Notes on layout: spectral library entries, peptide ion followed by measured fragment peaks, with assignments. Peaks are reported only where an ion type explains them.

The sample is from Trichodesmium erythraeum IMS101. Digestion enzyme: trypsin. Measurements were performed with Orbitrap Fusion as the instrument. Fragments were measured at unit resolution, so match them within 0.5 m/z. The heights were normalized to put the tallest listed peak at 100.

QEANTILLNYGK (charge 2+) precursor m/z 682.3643
129.0 / 30% y1-H2O
136.0 / 23% immonium Y
147.0 / 17% y1
204.1 / 37% y2
230.1 / 31% a2
240.1 / 25% b2-H2O
258.0 / 20% b2
311.1 / 18% b3-H2O
312.1 / 20% b3-NH3
329.1 / 21% b3
367.1 / 60% y3
464.2 / 42% y4-NH3
481.1 / 77% y4
482.1 / 18% y4 isotope
526.2 / 19% b5-H2O
527.1 / 30% b5-NH3
577.3 / 19% y5-NH3
594.3 / 78% y5
618.7 / 30% y11 2+
639.2 / 16% b6-H2O
673.2 / 25% prec-H2O 2+
707.3 / 100% y6
708.3 / 32% y6 isotope
752.3 / 36% b7-H2O
820.4 / 30% y7
821.3 / 15% y7 isotope
865.3 / 24% b8-H2O
921.4 / 20% y8
Estimated probability: 99%

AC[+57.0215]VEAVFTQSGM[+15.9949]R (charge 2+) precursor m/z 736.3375
175.1 / 36% y1
204.0 / 27% a2
232.0 / 100% b2
331.1 / 24% b3
361.1 / 18% y3-H2O
460.1 / 25% b4
466.1 / 18% y4
531.1 / 29% b5
695.2 / 39% y6
727.2 / 23% prec-H2O 2+
842.2 / 47% y7
843.2 / 27% y7 isotope
941.4 / 18% y8
1012.4 / 20% y9
1141.4 / 19% y10
Estimated probability: 99%

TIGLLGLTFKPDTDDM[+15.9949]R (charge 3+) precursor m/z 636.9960
175.1 / 7% y1
187.2 / 100% a2
215.1 / 17% b2
254.1 / 13% b3-H2O
272.1 / 28% b3
322.1 / 19% y2
367.2 / 6% b4-H2O
437.1 / 7% y3
488.2 / 10% y8-H2O 2+
497.1 / 5% y8 2+
653.1 / 10% y5
706.3 / 6% y12 2+
847.8 / 9% y15 2+
865.2 / 47% y7
866.2 / 15% y7 isotope
993.3 / 8% y8
1140.4 / 6% y9
1241.4 / 6% y10
Estimated probability: 99%

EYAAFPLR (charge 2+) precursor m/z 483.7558
136.0 / 100% immonium Y
157.0 / 32% y1-H2O
175.0 / 51% y1
265.0 / 56% a2
288.1 / 31% y2
346.1 / 59% b3-H2O
368.1 / 19% y3-NH3
385.2 / 59% y3
532.2 / 70% y4
603.2 / 41% y5
674.3 / 76% y6
675.2 / 25% y6 isotope
Estimated probability: 99%

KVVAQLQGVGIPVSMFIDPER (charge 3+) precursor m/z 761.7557
175.0 / 19% y1
299.1 / 9% a3
327.2 / 9% b3
384.2 / 16% b7 2+ or y3-NH3
401.1 / 100% y3
402.1 / 31% y3 isotope
516.2 / 15% y4
526.3 / 19% b5
629.2 / 12% y5
776.3 / 33% y6
777.3 / 12% y6 isotope
824.4 / 16% b8
907.3 / 10% y7
923.4 / 9% b9
980.5 / 27% b10
981.4 / 28% b19-H2O 2+
994.4 / 46% y8
995.4 / 31% y8 isotope
1093.5 / 34% y9 or b11
1190.5 / 49% y10
Estimated probability: 99%